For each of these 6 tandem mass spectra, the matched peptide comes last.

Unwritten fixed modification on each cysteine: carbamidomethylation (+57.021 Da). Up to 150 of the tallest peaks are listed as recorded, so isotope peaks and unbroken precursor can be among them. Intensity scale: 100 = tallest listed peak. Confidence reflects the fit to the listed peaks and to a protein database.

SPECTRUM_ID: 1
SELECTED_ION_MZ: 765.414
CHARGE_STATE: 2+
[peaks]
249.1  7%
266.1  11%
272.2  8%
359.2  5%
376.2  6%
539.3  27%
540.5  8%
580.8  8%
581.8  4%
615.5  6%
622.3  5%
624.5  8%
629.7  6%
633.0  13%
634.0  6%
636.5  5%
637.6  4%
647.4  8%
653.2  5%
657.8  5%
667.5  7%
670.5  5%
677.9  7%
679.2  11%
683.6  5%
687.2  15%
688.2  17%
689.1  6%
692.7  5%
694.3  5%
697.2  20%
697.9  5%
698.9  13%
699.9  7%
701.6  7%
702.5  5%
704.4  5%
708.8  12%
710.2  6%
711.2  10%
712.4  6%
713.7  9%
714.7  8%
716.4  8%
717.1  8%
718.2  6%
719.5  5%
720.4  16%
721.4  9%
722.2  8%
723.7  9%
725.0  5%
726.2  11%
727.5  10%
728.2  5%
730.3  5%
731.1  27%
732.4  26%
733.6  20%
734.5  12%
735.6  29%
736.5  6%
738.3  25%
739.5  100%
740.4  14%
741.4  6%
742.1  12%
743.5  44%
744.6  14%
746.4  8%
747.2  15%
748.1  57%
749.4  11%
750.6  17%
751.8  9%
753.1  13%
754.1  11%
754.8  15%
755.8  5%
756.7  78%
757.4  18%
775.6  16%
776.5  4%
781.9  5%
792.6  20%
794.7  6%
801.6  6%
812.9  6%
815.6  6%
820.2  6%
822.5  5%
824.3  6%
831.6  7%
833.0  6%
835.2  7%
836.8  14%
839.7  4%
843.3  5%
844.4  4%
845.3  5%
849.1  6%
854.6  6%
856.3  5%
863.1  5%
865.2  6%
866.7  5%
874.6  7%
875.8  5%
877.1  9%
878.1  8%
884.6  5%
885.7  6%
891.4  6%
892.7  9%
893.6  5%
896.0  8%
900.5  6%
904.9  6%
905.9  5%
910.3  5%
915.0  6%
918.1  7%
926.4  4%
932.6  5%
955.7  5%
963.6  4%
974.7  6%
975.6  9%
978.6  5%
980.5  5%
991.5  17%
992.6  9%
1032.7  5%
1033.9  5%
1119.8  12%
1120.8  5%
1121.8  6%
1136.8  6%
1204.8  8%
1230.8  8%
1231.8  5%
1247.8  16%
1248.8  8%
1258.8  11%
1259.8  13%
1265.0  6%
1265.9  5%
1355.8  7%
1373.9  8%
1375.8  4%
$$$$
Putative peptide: HQQSGTVPRPAVPR, 0.99
Calculated mass: 1528.8223 Da
Backbone bonds with an ion: 6 of 13
Measured neutral mass: 1528.813 Da
Ions assigned:
249.1	b2-NH3+
266.1	b2+
272.2	y2+
376.2	b3-H2O+
539.3	y5+
540.5	y5+ isotope
622.3	b6-NH3+
633.0	y12++
697.2	y13++
720.4	b7-H2O+
721.4	b7-H2O+ isotope
738.3	b7+
756.7	parent-H2O++
792.6	y7+
975.6	y9-NH3+
991.5	b9+
1258.8	b12+
1355.8	b13+

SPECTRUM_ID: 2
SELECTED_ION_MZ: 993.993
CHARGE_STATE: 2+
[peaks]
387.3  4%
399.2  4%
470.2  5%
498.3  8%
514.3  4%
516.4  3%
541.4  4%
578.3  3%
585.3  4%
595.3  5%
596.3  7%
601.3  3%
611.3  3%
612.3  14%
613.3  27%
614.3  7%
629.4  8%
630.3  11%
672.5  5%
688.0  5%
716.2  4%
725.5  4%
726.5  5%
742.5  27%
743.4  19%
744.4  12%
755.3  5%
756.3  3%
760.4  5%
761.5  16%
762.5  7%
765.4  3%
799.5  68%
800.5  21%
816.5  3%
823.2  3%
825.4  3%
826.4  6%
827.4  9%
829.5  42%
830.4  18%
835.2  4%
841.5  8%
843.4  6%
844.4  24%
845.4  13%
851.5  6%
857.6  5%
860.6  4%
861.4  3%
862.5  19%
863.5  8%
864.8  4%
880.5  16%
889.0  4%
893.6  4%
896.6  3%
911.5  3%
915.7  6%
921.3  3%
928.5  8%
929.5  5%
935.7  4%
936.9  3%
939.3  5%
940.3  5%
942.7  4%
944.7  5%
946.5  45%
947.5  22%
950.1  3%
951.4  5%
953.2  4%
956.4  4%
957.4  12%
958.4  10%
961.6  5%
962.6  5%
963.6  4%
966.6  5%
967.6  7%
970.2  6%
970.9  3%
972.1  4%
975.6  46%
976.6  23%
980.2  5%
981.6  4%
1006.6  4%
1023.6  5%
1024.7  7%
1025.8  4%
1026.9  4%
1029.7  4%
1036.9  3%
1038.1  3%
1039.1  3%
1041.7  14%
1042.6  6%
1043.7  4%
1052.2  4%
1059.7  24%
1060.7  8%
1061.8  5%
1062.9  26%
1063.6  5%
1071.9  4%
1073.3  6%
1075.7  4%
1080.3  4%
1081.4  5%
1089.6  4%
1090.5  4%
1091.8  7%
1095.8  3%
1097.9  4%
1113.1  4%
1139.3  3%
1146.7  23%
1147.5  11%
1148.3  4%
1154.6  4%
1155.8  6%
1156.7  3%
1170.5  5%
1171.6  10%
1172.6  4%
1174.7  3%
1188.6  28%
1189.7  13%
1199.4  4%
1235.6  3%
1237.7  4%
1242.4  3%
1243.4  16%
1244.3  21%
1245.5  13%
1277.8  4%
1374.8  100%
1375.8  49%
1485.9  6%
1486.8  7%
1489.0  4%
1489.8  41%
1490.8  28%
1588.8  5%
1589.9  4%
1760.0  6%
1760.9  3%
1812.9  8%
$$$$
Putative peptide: VQGNVDPMSLFGPEEVIR, 0.99
Calculated mass: 1985.9881 Da
Backbone bonds with an ion: 13 of 17
Measured neutral mass: 1985.971 Da
Ions assigned:
387.3	y3+
399.2	b4+
498.3	b5+
516.4	y4+
585.3	a6+
595.3	b6-H2O+
596.3	b6-NH3+
613.3	b6+
614.3	b6+ isotope
630.3	y11-H2O++
742.5	y6+
799.5	y7+
800.5	y7+ isotope
841.5	b8+
880.5	y16++
911.5	b9-NH3+
946.5	y8+
947.5	y8+ isotope
1023.6	b10-H2O+
1041.7	y9-H2O+ or b10+
1059.7	y9+
1060.7	y9+ isotope
1146.7	y10+
1147.5	y10+ isotope
1170.5	b11-H2O+
1171.6	b11-NH3+
1172.6	b11-NH3+ isotope
1188.6	b11+
1189.7	b11+ isotope
1277.8	y11+
1374.8	y12+
1375.8	y12+ isotope
1489.8	y13+
1490.8	y13+ isotope
1588.8	y14+
1589.9	y14+ isotope
1760.0	y16+
1760.9	y16+ isotope
1812.9	b17+

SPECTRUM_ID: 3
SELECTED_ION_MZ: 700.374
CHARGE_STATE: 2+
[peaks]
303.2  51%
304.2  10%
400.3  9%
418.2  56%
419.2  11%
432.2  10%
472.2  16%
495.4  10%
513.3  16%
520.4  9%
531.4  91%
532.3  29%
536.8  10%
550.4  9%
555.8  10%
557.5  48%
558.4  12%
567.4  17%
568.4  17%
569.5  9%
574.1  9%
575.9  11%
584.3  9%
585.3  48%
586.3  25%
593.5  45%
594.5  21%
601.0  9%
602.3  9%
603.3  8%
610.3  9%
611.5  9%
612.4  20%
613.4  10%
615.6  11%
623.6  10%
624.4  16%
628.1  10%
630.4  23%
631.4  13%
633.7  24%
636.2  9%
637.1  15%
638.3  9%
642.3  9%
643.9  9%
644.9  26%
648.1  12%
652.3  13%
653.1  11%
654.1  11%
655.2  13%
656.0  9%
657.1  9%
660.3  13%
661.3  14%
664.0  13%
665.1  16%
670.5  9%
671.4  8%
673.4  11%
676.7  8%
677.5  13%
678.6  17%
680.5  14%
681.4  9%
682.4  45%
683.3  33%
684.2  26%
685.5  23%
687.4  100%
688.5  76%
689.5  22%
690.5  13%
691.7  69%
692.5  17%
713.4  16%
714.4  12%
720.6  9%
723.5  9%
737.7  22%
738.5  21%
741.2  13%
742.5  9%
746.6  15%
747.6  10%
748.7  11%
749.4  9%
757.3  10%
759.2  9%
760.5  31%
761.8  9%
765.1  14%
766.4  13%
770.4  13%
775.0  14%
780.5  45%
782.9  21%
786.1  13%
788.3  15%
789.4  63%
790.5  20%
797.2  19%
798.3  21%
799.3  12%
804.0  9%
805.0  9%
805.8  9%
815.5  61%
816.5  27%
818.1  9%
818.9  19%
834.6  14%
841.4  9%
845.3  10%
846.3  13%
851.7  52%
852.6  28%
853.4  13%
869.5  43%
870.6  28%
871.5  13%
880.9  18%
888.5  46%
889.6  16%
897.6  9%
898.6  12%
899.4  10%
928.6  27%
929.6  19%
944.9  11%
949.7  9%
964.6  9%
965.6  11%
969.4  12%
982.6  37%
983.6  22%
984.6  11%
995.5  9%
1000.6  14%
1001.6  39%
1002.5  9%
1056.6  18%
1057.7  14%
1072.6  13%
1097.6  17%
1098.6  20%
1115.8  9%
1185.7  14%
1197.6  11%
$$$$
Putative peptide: TLEQLQGVIDQR, 0.99
Calculated mass: 1398.7467 Da
Backbone bonds with an ion: 9 of 11
Measured neutral mass: 1398.733 Da
Ions assigned:
303.2	y2+
418.2	y3+
419.2	y3+ isotope
472.2	b4+
513.3	y4-H2O+
531.4	y4+
532.3	y4+ isotope
568.4	b5-NH3+
585.3	b5+
586.3	b5+ isotope
593.5	y10++
630.4	y5+
687.4	y6+
691.7	parent-H2O++
713.4	b6+
770.4	b7+
815.5	y7+
816.5	y7+ isotope
869.5	b8+
870.6	b8+ isotope
928.6	y8+
929.6	y8+ isotope
964.6	b9-H2O+
965.6	b9-NH3+
982.6	b9+
983.6	b9+ isotope
1056.6	y9+
1057.7	y9+ isotope
1097.6	b10+
1185.7	y10+

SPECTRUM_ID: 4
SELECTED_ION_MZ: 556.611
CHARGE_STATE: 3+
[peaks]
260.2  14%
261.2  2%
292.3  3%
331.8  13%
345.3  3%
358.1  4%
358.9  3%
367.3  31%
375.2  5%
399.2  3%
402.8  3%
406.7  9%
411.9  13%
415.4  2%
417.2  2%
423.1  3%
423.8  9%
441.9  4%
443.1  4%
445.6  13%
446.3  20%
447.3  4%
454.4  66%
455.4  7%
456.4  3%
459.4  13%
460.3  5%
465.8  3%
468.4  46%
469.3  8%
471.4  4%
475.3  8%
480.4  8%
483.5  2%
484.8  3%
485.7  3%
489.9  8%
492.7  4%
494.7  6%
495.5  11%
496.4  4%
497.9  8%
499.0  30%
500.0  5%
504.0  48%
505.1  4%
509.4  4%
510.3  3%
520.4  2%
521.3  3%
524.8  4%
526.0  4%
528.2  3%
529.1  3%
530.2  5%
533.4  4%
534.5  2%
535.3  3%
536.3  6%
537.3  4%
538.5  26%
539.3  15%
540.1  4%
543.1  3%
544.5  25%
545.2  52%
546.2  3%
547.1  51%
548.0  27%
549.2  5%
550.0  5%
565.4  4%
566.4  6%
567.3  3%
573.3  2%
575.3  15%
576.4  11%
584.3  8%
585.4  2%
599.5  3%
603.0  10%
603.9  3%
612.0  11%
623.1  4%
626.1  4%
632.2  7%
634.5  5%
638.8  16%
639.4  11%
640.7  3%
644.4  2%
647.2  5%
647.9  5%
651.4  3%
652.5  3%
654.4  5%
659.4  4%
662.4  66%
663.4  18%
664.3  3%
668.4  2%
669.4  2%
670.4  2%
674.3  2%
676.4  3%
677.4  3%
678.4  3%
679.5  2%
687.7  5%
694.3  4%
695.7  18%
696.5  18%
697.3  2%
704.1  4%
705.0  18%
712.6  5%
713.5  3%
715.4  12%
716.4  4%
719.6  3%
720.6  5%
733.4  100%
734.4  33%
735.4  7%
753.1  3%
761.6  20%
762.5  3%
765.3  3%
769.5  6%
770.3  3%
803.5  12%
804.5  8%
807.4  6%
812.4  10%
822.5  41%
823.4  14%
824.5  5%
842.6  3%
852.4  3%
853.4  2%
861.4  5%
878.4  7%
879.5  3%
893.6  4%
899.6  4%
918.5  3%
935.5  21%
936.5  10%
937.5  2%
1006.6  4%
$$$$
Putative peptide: KYMIDNGLASEADIK, 0.99
Calculated mass: 1666.8236 Da
Backbone bonds with an ion: 10 of 14
Measured neutral mass: 1666.811 Da
Ions assigned:
260.2	y2+
292.3	b2+
331.8	y6++
367.3	y7++
375.2	y3+
411.9	b7++
423.8	y8++
446.3	y4+
447.3	y4+ isotope
459.4	b8-H2O++
468.4	b8++
504.0	b9++
536.3	b4+
538.5	b10-H2O++
547.1	b10++
575.3	y5+
603.0	b11-H2O++
612.0	b11++
651.4	b5+
662.4	y6+
663.4	y6+ isotope
705.0	b13++
715.4	y7-H2O+
733.4	y7+
734.4	y7+ isotope
761.6	b14++ or y14-H2O++
822.5	b7+
823.4	b7+ isotope
935.5	b8+
936.5	b8+ isotope
1006.6	b9+

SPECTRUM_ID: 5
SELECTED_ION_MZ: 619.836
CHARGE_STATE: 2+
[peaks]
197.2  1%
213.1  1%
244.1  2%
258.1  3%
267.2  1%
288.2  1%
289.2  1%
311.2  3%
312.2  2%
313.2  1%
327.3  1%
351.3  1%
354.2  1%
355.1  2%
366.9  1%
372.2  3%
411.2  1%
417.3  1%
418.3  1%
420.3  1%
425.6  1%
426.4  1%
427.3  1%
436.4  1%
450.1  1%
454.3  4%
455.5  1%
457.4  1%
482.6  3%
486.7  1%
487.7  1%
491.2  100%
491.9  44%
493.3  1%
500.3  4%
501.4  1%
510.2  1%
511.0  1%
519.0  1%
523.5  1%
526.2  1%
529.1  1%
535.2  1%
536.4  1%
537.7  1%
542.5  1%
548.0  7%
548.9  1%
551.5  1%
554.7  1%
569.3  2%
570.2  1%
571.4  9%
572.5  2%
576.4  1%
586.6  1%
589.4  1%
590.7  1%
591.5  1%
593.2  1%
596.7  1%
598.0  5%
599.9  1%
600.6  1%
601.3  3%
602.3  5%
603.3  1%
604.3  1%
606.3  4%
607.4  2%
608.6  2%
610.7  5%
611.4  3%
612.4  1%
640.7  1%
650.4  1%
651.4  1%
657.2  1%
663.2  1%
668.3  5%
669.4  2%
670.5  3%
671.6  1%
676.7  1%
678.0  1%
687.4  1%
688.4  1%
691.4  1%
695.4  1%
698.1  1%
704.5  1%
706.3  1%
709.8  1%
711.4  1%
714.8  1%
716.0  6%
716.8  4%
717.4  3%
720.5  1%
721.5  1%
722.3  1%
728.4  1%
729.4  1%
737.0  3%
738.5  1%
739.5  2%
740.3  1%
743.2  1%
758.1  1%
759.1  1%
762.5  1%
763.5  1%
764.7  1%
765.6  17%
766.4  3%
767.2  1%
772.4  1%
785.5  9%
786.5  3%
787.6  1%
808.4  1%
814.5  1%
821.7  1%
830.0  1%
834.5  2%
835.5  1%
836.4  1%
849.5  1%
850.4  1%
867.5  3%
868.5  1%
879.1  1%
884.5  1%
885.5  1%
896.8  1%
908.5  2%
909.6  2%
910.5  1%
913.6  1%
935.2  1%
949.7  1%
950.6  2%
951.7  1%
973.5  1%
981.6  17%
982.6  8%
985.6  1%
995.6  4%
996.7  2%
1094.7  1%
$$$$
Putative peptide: SGLPVDVAQQPK, 0.99
Calculated mass: 1237.6667 Da
Backbone bonds with an ion: 8 of 11
Measured neutral mass: 1237.657 Da
Ions assigned:
244.1	y2+
258.1	b3+
372.2	y3+
454.3	b5+
491.2	y9++
500.3	y4+
501.4	y4+ isotope
548.0	y10++
571.4	y5+
572.5	y5+ isotope
668.3	b7+
669.4	b7+ isotope
670.5	y6+
671.6	y6+ isotope
739.5	b8+
740.3	b8+ isotope
785.5	y7+
786.5	y7+ isotope
981.6	y9+
982.6	y9+ isotope
995.6	b10+
996.7	b10+ isotope

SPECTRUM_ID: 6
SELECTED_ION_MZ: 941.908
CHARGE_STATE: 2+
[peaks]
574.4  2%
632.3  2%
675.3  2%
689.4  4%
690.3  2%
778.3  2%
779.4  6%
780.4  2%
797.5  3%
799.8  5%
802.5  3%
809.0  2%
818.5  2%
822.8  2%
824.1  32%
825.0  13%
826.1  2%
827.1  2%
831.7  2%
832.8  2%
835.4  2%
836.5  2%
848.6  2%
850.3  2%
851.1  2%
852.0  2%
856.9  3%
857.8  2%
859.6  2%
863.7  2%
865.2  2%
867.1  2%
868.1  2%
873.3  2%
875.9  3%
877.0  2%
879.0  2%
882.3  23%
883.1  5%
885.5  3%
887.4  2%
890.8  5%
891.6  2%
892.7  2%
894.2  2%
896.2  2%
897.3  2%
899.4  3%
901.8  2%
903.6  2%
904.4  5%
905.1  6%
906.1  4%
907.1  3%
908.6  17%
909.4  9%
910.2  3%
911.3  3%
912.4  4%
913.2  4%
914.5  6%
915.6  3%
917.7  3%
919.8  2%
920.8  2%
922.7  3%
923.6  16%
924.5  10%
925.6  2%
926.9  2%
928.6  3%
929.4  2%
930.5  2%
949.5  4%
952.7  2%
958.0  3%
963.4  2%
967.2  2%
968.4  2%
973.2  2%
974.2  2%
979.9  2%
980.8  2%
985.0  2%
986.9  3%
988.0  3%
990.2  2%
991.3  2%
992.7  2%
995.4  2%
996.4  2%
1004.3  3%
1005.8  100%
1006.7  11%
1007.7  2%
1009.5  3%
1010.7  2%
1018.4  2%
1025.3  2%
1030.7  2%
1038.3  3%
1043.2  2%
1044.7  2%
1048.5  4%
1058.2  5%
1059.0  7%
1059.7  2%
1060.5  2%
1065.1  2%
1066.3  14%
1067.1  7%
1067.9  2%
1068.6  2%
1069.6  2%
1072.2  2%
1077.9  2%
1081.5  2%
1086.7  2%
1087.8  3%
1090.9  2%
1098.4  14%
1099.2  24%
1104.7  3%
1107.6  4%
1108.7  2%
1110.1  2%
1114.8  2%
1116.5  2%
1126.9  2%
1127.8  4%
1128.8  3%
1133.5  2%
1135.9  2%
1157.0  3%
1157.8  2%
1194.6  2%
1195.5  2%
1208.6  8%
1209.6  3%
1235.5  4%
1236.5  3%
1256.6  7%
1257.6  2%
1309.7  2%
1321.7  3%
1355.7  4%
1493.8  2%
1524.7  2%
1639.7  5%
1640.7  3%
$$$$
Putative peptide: AVFDELCDMLDSGADPK, 0.90
Calculated mass: 1881.8125 Da
Backbone bonds with an ion: 7 of 16
Measured neutral mass: 1881.801 Da
Ions assigned:
574.4	y6+
675.3	b6+
689.4	y7+
690.3	y7+ isotope
802.5	y8+
1048.5	y10+
1081.5	b9+
1194.6	b10+
1195.5	b10+ isotope
1208.6	y11+
1209.6	y11+ isotope
1309.7	b11+
1321.7	y12+
1639.7	b15+
1640.7	b15+ isotope

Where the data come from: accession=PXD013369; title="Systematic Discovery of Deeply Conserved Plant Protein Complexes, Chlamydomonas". This one is from Chlamydomonas reinhardtii. Sample conditions: run type: fraction series; strain: UTEX 2337 (cell wall-less); material: whole cells; extract: nuclear extract (CelLytic PN kit); method: size exclusion fractionation (BioSep-SEC-s4000), Orbitrap Fusion; fraction: 34. The peptides come from proteins digested with trypsin. Fragment tolerance: 0.5 m/z.